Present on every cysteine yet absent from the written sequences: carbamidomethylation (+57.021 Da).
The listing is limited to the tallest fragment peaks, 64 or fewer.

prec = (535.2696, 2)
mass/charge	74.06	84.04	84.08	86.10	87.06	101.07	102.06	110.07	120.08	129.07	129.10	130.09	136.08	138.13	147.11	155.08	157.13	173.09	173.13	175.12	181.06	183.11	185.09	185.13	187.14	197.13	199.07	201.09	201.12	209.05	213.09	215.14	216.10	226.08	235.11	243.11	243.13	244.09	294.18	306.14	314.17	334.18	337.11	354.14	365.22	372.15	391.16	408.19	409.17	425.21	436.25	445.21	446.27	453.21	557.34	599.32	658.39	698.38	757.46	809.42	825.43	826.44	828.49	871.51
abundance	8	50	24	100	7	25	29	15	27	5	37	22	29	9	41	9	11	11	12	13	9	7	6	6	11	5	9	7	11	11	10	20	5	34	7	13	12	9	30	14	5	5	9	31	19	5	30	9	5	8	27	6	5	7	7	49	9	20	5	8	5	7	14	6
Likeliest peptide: ENQVYAAFK
Certainty: secure, 99%
Formula: C49H72N12O15
Mass error: +0.6 ppm
Explained intensity: 55%
Cleavages seen: 7 of 8
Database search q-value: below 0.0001
Observed mass: 1068.525 Da
Residues whose order the peaks leave open: E1-N2
Annotated peaks:
84.04 → immonium E-H2O
599.32 → y5
147.11 → y1
129.10 → y1-H2O
226.08 → b2-H2O
354.14 → b3-H2O
294.18 → y2
136.08 → immonium Y
102.06 → a1
120.08 → immonium F
436.25 → y4
101.07 → immonium Q
84.08 → immonium K-NH3
130.09 → y1-NH3
698.38 → y6
365.22 → y3
306.14 → int. YAA
244.09 → b2
809.42 → y7-NH3
826.44 → y7
87.06 → immonium N
453.21 → b4-H2O
372.15 → b3
334.18 → int. VYA
216.10 → a2

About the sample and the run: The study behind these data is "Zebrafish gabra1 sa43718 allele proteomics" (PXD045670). Biological source: Danio rerio. TCA precipitation, PreOmics iST tryptic digestion, C18 nanoLC (180 min gradient), Q Exactive Plus DDA top10 positive mode, label-free spectral counts. Sample conditions: material: whole brain homogenate. Proteolysis: trypsin.